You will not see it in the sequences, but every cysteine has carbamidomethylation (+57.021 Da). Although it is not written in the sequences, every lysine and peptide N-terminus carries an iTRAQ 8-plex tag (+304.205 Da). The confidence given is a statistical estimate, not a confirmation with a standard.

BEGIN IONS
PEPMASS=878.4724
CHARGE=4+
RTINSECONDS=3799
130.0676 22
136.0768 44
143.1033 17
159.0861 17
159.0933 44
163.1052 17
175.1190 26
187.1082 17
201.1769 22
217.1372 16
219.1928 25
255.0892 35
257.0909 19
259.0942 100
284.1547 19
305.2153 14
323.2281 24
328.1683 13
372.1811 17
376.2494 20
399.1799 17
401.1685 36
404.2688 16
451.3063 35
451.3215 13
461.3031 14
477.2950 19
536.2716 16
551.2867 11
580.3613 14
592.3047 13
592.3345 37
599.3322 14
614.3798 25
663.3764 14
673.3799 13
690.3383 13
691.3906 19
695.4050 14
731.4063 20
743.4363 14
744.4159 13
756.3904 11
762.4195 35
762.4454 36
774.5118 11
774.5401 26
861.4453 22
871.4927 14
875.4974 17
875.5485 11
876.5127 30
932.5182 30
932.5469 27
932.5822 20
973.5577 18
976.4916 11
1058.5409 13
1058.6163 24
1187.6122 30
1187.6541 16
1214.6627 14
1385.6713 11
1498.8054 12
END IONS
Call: ATDVALGWSVALGSPFTFATTLEQEYK
Est. probability: 0.90
Modifications: only the fixed ones; Elemental formula: C148[13C]14H248N36[15N]2O48; Calculated mass: 3509.8544 Da; Explained intensity: 29%; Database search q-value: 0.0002; Residues whose order the peaks leave open: W8-T20, T21-E23
Marked peaks: 451.32 is y1 +K, 614.38 is y2 +Y, 743.44 is y3 +E, 871.49 is y4 +Q, 1214.66 is y7 +TLE, 376.25 is b1 +A, 477.30 is b2 +T, 592.33 is b3 +D, 691.39 is b4 +V, 762.42 is b5 +A, 875.50 is b6 +L, 932.55 is b7 +G, 673.38 is b4-H2O, 744.42 is b5-H2O, 1187.65 is b9-H2O, 136.08 is imm(Y), 159.09 is imm(W), 305.22 is tag ion

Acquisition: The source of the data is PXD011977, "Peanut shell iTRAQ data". The biological material was derived from Arachis hypogaea. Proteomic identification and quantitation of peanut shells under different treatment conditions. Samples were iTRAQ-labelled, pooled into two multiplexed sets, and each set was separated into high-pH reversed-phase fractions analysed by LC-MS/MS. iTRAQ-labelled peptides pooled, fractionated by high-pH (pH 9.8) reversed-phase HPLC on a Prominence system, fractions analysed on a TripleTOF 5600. Sample conditions: run type: fraction series; material: shell; extract: high-pH reversed-phase peptide fraction; itraq channels: mixed treatment conditions. Proteins were subjected to digestion with trypsin. Tandem mass spectra were obtained on TripleTOF 5600.